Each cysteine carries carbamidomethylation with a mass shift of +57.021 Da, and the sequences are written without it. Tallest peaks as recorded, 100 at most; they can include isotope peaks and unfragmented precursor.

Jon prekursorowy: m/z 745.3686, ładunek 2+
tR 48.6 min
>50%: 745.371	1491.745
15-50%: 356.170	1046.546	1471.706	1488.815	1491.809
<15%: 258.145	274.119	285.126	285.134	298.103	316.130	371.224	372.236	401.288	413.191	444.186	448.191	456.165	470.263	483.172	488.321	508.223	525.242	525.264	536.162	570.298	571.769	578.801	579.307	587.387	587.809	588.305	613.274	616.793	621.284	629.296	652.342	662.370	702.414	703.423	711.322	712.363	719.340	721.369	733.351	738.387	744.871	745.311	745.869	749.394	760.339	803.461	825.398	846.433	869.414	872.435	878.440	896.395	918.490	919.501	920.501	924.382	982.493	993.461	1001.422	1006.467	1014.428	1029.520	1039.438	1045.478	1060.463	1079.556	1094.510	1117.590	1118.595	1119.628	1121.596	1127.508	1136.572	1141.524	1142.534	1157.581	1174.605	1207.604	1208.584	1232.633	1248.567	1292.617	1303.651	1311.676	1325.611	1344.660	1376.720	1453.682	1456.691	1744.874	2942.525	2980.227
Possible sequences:
- WEQQDTDVSLIR 99%
Modified residues: none; Monoisotopic mass: 1488.7209 Da; Error: +1.2 ppm; Explained intensity: 27%; Measured neutral mass: 1488.723 Da; Residues the ladder does not order: L10-R12
Peak identities:
y3	401.29
y4	488.32
y5	587.39
y6	702.41
y7	803.46
y8	918.49
y9	1046.55
y10	1174.61
y10++	587.81
y11	1303.65
b2	316.13
b3	444.19
y9-NH3	1029.52
y10-NH3	1157.58
y10-H2O++	578.80
p++	745.37
y10-H2O++ 13C	579.31
y10++ 13C	588.31
p++ 13C	745.87
y8 13C	919.50

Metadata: The biological source of the sample is Adineta vaga. Sample details: material: whole animal soluble protein extract. Proteins were cut into peptides with trypsin. The measurements were made on timsTOF Pro.